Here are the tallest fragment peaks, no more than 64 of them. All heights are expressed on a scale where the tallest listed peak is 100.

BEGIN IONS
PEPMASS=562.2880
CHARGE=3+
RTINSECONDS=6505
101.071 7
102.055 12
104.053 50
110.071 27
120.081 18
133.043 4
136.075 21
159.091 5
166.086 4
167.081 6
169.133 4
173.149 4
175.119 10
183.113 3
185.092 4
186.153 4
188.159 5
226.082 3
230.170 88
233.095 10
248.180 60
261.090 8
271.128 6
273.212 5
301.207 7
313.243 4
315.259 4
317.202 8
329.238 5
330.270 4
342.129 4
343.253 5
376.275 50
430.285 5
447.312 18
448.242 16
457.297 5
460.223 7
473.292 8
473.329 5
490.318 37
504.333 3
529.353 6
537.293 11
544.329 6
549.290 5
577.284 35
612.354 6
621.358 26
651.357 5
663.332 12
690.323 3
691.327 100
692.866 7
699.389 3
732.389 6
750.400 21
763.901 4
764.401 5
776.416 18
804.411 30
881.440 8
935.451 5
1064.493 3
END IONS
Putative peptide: (tmt)-SMENIMEMNK(tmt)
Reliability: 0.99
Alternative assignments: none
Mods: a TMT 6/10/11-plex tag on the N-terminus and a TMT 6/10/11-plex tag on K10
Elemental formula: C64[13C]8H123N15[15N]2O22S3
Theoretical neutral mass: 1683.8400 Da
Bond coverage: 9 of 9
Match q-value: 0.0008
Measured neutral mass: 1683.842 Da
Fragment assignments: b4 (691.327); tag ion (230.170); Imm-M (104.053); y1 (376.275); y2 (490.318); b3 (577.284); b5 (804.411); y3 (621.358); y4 (750.400); a5 (776.416); b2 (448.242); Imm-E (102.055); a4 (663.332); internal ME-CO (233.095); y2-NH3 (473.292); b1 (317.202); internal ME (261.090); y5 (881.440); y4-H2O (732.389); b6 (935.451); a3 (549.290); b7 (1064.493)

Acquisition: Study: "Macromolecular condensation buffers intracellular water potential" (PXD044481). The sample was sourced from Mus musculus. Sample conditions: material: primary lung fibroblasts; tmt channels: control, hypoosmotic, hyperosmotic, low temperature, high temperature (duplicates) mixed in one run. Digested with trypsin. Which instrument and fragmentation? Q Exactive and HCD.